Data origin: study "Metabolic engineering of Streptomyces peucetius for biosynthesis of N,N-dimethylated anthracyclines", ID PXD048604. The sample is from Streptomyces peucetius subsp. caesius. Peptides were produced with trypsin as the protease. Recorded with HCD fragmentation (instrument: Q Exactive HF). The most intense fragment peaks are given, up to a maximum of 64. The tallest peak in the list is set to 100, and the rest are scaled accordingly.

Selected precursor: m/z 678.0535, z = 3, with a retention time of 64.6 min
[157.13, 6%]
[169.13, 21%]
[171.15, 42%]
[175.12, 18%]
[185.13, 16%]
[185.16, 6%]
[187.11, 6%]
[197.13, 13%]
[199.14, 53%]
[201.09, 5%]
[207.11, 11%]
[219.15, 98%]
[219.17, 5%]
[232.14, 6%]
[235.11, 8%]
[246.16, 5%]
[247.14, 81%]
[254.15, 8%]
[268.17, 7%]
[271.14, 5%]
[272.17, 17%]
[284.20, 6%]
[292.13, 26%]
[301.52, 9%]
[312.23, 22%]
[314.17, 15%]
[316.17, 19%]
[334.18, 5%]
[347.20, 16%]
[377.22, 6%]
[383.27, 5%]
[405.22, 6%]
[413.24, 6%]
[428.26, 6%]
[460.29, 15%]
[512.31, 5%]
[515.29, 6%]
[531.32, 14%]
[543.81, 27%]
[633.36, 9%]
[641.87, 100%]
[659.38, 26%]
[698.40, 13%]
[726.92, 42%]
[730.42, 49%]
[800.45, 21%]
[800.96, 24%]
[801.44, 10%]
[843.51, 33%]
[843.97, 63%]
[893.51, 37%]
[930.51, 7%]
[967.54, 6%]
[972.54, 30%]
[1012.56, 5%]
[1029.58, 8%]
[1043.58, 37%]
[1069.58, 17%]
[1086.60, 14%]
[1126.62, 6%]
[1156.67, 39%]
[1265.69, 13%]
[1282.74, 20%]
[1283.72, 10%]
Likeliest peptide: VFVSFGLPVGPYEVIRPR
Posterior probability: 0.99
Close rivals: n/a
PTMs: none
Elemental formula: C98H150N24O23
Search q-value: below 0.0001
Neutral mass: 2031.139 Da
Order not shown by the fragments: V1-F2, P8-V9, P11-R16
Fragment ions: y11 2+ at 641.87, a2 at 219.15, b2 at 247.14, y15 2+ at 843.97, y13 2+ at 726.92, y16 2+ at 893.51, y9 2+ at 543.81, SFG internal at 292.13, y14 2+ 13C at 800.96, y14 2+ at 800.45, PV-CO internal at 169.13, y11 at 1282.74, FVS-H2O internal at 316.17, y1 at 175.12, y2 at 272.17, y9-NH3 at 1069.58, y9 at 1086.60, y12 2+ at 698.40, PV internal at 197.13, y11-NH3 at 1265.69, SF-CO internal at 207.11, y11-NH3 2+ at 633.36, y8 at 1029.58, PVG internal at 254.15, SF internal at 235.11, GLP internal at 268.17, y8 2+ at 515.29, SFGL internal at 405.22, VS internal at 187.11, FVS internal at 334.18, y8-NH3 at 1012.56